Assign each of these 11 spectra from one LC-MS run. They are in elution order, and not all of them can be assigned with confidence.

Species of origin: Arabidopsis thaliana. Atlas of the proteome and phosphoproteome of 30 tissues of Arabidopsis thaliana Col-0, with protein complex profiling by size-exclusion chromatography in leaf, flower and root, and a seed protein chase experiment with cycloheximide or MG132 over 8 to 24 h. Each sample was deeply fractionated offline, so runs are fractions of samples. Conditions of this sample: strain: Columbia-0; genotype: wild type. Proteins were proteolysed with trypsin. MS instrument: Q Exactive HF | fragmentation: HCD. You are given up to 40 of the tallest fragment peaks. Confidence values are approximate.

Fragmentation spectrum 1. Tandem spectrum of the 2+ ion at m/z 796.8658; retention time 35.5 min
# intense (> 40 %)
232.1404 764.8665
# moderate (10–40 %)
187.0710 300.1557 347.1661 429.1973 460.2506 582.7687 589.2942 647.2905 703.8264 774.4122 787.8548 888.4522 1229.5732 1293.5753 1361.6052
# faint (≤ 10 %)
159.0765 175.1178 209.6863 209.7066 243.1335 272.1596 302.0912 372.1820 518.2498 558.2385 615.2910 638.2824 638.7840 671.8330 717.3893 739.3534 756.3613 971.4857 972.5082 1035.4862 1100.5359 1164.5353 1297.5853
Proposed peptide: DAIEEM[Oxidation]NGKELDGR
Reliability: high, 99%
Fragment matches: 159.0765 (a2) | 175.1178 (y1) | 187.0710 (b2) | 232.1404 (y2) | 243.1335 (internal-IE) | 272.1596 (a3) | 300.1557 (b3) | 347.1661 (y3) | 429.1973 (b4) | 460.2506 (y4) | 518.2498 (y9^2+) | 558.2385 (b5) | 582.7687 (y10^2+) | 589.2942 (y5) | 615.2910 (y11-64^2+) | 638.2824 (y11-18^2+) | 638.7840 (y11-17^2+) | 647.2905 (y11^2+) | 671.8330 (y12-64^2+) | 703.8264 (y12^2+) | 717.3893 (y6) | 739.3534 (y13^2+) | 764.8665 (precursor-64^2+) | 774.4122 (y7) | 787.8548 (precursor-18^2+) | 888.4522 (y8) | 971.4857 (y9-64) | 1035.4862 (y9) | 1100.5359 (y10-64) | 1164.5353 (y10) | 1229.5732 (y11-64) | 1293.5753 (y11) | 1297.5853 (b12-64)

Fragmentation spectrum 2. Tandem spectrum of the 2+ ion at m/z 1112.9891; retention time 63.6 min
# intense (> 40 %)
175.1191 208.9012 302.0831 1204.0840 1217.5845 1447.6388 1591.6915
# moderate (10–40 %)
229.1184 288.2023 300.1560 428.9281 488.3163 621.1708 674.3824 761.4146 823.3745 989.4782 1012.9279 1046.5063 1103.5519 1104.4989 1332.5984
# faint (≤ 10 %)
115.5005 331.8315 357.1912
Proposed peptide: ISGDGGFGSDDGGGGGGGGSGESILR
Reliability: fairly high, 90%
Fragment matches: 175.1191 (y1) | 288.2023 (y2) | 488.3163 (y4) | 674.3824 (y6) | 761.4146 (y7) | 1012.9279 (y24^2+) | 1103.5519 (y13) | 1217.5845 (y15) | 1447.6388 (y17) | 1591.6915 (y19)

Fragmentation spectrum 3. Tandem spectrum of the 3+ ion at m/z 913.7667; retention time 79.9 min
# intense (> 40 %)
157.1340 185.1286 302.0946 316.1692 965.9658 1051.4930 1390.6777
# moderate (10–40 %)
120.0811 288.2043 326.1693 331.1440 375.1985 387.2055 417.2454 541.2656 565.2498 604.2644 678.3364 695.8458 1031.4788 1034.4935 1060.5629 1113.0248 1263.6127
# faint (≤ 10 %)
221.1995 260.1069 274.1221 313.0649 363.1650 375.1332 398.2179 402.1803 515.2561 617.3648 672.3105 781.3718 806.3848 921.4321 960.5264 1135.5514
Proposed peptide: AIMAQYMPLDSQPEIPNHVNDERA
Reliability: fairly high, 90%
Fragment matches: 157.1340 (a2) | 185.1286 (b2) | 316.1692 (b3) | 326.1693 (internal-PLD) | 331.1440 (internal-MAQ) | 363.1650 (internal-AQY) | 375.1985 (y3) | 387.2055 (b4) | 515.2561 (b5) | 541.2656 (internal-PLDSQ) | 604.2644 (y5) | 678.3364 (b6) | 695.8458 (y12^2+) | 965.9658 (y17^2+) | 1031.4788 (y18^2+) | 1051.4930 (y9) | 1113.0248 (y19^2+) | 1390.6777 (y12)

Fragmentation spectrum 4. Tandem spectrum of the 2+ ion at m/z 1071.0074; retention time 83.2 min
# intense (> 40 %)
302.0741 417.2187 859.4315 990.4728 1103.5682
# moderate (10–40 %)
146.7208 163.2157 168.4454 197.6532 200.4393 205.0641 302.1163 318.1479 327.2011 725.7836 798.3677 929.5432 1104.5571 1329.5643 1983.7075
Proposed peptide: GM[Oxidation]IVDDEYVLMGSANINQR
Reliability: fairly high, 90%
Fragment matches: 205.0641 (b2) | 318.1479 (b3) | 417.2187 (b4) | 859.4315 (y8) | 990.4728 (y9) | 1103.5682 (y10)

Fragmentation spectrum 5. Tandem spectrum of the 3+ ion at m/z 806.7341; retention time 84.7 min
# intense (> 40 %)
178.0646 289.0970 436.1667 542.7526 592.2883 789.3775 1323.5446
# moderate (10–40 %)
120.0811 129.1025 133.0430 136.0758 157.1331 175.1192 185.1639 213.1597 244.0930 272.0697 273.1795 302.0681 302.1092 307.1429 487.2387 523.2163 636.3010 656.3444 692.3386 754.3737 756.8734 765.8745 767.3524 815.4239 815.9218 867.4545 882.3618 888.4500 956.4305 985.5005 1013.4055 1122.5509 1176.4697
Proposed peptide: YRPWESHQVLSFVPPDGEFK
Reliability: fairly high, 90%
Fragment matches: 120.0811 (immonium F) | 129.1025 (y1-18) | 136.0758 (immonium Y) | 542.7526 (b8^2+) | 592.2883 (b9^2+) | 692.3386 (y6) | 756.8734 (b12-18^2+) | 765.8745 (b12^2+) | 789.3775 (y7) | 815.4239 (b13^2+) | 815.9218 (b13^2+ 13C) | 888.4500 (y8) | 956.4305 (b7) | 1122.5509 (y10)

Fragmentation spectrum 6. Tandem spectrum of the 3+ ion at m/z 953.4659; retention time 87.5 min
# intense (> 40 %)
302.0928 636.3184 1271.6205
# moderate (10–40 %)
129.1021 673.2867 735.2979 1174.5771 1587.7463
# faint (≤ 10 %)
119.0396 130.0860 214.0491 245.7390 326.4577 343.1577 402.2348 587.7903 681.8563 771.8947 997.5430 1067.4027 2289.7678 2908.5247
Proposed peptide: INDLC[Carbamidomethyl]GIKESDTGLAPPSQWDLVSDK
Reliability: low, 60%
Could also be: anything else, low, 40%
Fragment matches: 129.1021 (y1-18) | 130.0860 (y1-17) | 343.1577 (b3) | 587.7903 (y10^2+) | 636.3184 (y11^2+) | 673.2867 (b6) | 1174.5771 (y10) | 1271.6205 (y11) | 1587.7463 (b15)

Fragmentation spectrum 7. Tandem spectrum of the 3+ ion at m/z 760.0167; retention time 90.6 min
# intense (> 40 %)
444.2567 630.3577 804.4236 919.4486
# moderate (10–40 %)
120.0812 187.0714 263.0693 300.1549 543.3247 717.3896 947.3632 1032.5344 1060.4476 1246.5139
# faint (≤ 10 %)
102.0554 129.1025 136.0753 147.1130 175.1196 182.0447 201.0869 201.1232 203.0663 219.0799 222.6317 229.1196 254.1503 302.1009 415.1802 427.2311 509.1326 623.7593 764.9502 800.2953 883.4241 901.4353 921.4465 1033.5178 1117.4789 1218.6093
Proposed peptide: DM[Oxidation]MDKYFIGEIDSSSVPATR
Reliability: fairly high, 90%
Could also be: DMM[Oxidation]DKYFIGEIDSSSVPATR, very low, 10%
Positional isomers that this scan does not fully resolve.
Fragment matches for the leading candidate: 102.0554 (immonium E) | 120.0812 (immonium F) | 136.0753 (immonium Y) | 175.1196 (y1) | 187.0714 (internal-GE) | 201.1232 (internal-ID-28) | 203.0663 (internal-DS) | 222.6317 (y4^2+) | 229.1196 (internal-ID) | 263.0693 (b2) | 300.1549 (internal-IGE) | 415.1802 (internal-GEID) | 427.2311 (y4-17) | 444.2567 (y4) | 509.1326 (b4) | 543.3247 (y5) | 623.7593 (b10^2+) | 630.3577 (y6) | 717.3896 (y7) | 800.2953 (b6) | 804.4236 (y8) | 901.4353 (y9-18) | 919.4486 (y9) | 947.3632 (b7) | 1032.5344 (y10) | 1060.4476 (b8) | 1117.4789 (b9) | 1246.5139 (b10)

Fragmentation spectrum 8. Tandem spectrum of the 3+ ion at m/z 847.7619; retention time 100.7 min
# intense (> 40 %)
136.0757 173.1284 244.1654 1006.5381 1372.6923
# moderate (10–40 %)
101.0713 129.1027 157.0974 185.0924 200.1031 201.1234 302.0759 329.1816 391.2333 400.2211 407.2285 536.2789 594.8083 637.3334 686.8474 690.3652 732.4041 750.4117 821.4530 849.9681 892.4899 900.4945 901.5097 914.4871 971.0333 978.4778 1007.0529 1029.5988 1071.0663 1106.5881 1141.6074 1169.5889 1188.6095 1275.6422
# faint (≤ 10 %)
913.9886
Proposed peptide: VVHEATIAAGGYPSPLNYYFFPK
Reliability: high, 99%
Fragment matches: 129.1027 (y1-18) | 136.0757 (immonium Y) | 157.0974 (internal-PS-28) | 185.0924 (internal-PS) | 200.1031 (internal-AAG) | 244.1654 (y2) | 391.2333 (y3) | 536.2789 (b5) | 594.8083 (y9^2+) | 637.3334 (b6) | 686.8474 (y11^2+) | 732.4041 (b7-18) | 750.4117 (b7) | 821.4530 (b8) | 892.4899 (b9) | 978.4778 (y7) | 1006.5381 (b11) | 1141.6074 (a12) | 1169.5889 (b12) | 1188.6095 (y9) | 1275.6422 (y10) | 1372.6923 (y11)

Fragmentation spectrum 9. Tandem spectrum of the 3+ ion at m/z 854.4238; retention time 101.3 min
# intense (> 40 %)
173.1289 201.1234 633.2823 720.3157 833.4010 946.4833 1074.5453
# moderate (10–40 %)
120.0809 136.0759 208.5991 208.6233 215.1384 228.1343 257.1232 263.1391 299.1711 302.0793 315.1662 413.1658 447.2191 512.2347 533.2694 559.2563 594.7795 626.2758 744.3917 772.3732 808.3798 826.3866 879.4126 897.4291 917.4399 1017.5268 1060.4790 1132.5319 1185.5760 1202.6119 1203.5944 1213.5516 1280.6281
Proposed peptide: SINPDEAVAYGAAVQGAILSGEGNEK isolated at M+1
Reliability: fairly high, 90%
Fragment matches: 136.0759 (immonium Y) | 173.1289 (a2) | 201.1234 (b2) | 228.1343 (internal-IN) | 257.1232 (internal-QGA) | 299.1711 (internal-AVQ) | 315.1662 (b3) | 413.1658 (internal-PDEA) | 447.2191 (y4) | 512.2347 (internal-PDEAV) | 633.2823 (y6) | 720.3157 (y7) | 808.3798 (b8-18) | 826.3866 (b8) | 833.4010 (y8) | 879.4126 (b9-18) | 897.4291 (b9) | 946.4833 (y9) | 1017.5268 (y10) | 1074.5453 (y11) | 1185.5760 (y12-17) | 1202.6119 (y12) | 1280.6281 (precursor^2+)

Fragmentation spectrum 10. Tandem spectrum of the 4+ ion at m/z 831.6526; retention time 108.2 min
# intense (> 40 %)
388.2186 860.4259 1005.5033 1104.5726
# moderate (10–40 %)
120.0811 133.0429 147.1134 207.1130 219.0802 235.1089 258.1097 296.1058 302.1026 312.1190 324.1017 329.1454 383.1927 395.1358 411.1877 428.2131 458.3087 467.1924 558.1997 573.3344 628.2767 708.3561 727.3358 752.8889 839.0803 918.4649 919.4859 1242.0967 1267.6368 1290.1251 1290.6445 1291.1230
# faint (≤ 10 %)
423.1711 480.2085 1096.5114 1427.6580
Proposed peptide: QEAVSMVPPLFLDVHPDHFVLDM[Oxidation]C[Carbamidomethyl]AAPGSK
Reliability: low, 60%
Could also be: anything else, low, 40%
Fragment matches: 120.0811 (immonium F) | 133.0429 (immonium C(cam)) | 147.1134 (y1) | 258.1097 (b2) | 312.1190 (b3-17) | 329.1454 (b3) | 388.2186 (y4) | 411.1877 (b4-17) | 428.2131 (b4) | 628.2767 (b6-18) | 727.3358 (b7-18) | 860.4259 (y23^3+) | 1290.1251 (y23^2+)

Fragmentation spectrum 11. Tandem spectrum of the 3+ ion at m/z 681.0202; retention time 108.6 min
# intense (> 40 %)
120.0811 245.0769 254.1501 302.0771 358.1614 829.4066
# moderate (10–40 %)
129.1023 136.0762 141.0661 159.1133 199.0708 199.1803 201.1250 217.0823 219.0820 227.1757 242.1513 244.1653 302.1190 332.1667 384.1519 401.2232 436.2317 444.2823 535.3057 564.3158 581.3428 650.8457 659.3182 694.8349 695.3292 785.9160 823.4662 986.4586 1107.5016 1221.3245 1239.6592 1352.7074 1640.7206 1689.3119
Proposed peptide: DELIAM[Oxidation]ITDSIIEHPVTK
Reliability: fairly high, 90%
Fragment matches: 129.1023 (y1-18) | 217.0823 (a2) | 245.0769 (b2) | 332.1667 (internal-IAM[Oxidation]) | 358.1614 (b3) | 444.2823 (y4) | 564.3158 (y5-17) | 581.3428 (y5) | 785.9160 (y14^2+) | 823.4662 (y7) | 1239.6592 (y11)